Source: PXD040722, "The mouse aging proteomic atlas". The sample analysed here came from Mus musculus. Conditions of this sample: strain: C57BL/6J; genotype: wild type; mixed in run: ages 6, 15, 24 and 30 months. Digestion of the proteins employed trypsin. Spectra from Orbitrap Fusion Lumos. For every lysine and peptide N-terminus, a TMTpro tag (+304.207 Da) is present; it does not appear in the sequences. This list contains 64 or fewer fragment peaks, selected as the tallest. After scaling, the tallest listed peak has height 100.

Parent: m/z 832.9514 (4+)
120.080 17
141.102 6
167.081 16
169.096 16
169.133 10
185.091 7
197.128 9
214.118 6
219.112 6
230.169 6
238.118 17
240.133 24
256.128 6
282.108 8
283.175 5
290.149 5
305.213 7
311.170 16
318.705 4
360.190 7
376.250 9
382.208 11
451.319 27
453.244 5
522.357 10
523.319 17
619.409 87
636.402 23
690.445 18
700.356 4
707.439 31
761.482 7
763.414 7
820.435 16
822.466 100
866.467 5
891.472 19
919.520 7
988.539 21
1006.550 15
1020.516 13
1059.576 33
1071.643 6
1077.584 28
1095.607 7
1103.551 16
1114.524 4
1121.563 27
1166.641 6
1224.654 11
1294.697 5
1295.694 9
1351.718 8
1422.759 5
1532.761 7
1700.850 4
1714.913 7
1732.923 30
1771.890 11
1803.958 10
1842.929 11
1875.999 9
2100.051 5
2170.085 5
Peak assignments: none
Interpretation: not identified
Neutral mass: 3327.776 Da